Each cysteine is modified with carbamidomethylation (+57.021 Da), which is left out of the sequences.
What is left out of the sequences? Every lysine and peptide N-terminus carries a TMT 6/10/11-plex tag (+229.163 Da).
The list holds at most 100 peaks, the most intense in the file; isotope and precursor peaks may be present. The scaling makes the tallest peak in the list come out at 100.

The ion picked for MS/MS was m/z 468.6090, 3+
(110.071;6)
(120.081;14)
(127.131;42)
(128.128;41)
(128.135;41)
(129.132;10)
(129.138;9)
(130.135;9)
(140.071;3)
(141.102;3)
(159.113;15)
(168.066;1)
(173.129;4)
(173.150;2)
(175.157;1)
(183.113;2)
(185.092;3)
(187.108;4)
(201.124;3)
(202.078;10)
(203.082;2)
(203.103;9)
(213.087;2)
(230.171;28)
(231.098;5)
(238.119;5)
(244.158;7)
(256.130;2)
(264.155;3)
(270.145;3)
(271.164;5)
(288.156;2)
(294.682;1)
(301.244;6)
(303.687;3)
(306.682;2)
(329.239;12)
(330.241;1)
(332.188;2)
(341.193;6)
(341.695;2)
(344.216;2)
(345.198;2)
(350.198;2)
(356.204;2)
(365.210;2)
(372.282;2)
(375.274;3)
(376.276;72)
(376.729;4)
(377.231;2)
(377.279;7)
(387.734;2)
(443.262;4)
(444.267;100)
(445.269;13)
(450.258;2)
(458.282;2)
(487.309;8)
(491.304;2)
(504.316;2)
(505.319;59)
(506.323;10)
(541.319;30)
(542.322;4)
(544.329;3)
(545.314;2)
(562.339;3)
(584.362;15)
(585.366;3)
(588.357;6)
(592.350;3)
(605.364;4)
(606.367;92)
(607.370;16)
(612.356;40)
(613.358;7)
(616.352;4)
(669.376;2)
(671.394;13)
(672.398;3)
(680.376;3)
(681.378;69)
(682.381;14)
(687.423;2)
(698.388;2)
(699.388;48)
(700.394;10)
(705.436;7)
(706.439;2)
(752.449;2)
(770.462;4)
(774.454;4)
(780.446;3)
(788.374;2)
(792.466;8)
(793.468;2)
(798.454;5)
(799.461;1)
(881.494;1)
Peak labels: y1 376.28 | y2 505.32 | y3 606.37 | y3²⁺ 303.69 | y4 705.44 | y5 792.47 | b1 329.24 | b2 444.27 | b3 541.32 | b4 612.36 | b5 699.39 | b6 798.45 | y2-H2O 487.31 | y2-H2O²⁺ 244.16 | y3-H2O 588.36 | y3-H2O²⁺ 294.68 | y4-H2O 687.42 | y4-H2O²⁺ 344.22 | y5-H2O 774.45 | y5-H2O²⁺ 387.73 | b5-H2O 681.38 | b6-H2O 780.45 | b7-H2O 881.49 | a1 301.24 | a4 584.36 | a5 671.39 | a6 770.46 | internal SV-CO 159.11 | internal VT-CO 173.13 | internal VT-H2O 183.11 | internal DP-CO 185.09 | internal SV 187.11 | internal VT 201.12 | internal TE-CO 203.10 | internal DP 213.09 | internal TE 231.10 | internal PAS-H2O 238.12 | internal PAS 256.13 | internal SVT-H2O 270.15 | internal SVT 288.16 | cleaved tag 230.17 | tag reporter 127.13 | tag reporter 128.13 | tag reporter 128.14 | tag reporter 129.13 | tag reporter 129.14 | tag reporter 130.14 | b1 isotope 330.24 | y1 isotope 377.28 | b2 isotope 445.27 | y2 isotope 506.32 | b3 isotope 542.32 | a4 isotope 585.37 | y3 isotope 607.37 | b4 isotope 613.36 | a5 isotope 672.40 | b5-H2O isotope 682.38 | b5 isotope 700.39 | y4 isotope 706.44 | y5 isotope 793.47 | b6 isotope 799.46
Candidate sequences:
1. VDPASVTEK: 99%
PTMs: only the fixed ones
Calculated monoisotopic mass: 1402.8073 Da
Bond coverage: 8 of 8

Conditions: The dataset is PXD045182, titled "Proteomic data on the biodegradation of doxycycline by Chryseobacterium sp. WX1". Organism of origin: Chryseobacterium sp. P567. Proteins were digested with trypsin. Which instrument and fragmentation? Orbitrap Exploris 480 and HCD.